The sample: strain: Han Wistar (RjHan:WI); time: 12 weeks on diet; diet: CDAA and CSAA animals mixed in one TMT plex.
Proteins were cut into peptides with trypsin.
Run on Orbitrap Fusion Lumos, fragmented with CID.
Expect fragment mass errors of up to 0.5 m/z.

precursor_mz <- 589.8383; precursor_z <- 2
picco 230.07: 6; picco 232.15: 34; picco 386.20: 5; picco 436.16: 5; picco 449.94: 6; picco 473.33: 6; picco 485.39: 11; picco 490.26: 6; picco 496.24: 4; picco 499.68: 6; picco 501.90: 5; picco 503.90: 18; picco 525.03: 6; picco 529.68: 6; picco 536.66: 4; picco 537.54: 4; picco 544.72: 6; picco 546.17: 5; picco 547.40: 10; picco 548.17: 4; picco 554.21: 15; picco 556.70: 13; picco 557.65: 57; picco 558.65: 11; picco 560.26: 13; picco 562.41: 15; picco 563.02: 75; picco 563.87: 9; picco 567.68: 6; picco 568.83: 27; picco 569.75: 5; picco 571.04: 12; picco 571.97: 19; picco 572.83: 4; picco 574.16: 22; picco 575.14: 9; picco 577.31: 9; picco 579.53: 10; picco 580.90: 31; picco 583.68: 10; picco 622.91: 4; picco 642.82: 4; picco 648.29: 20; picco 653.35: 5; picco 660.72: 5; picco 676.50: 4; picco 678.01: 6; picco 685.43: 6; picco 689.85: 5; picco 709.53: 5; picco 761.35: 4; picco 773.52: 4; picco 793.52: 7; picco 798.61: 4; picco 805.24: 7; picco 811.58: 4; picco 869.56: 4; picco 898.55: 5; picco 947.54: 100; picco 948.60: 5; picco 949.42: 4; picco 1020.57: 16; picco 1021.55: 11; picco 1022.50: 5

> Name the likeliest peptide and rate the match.
[TMT6plex]-GVVISFDGR
Match probability: 90%

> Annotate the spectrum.
232.15 = y(2), 386.20 = b(2), 485.39 = b(3), 580.90 = p-H2O++, 685.43 = b(5), 793.52 = y(7), 947.54 = b(7), 948.60 = b(7) 13C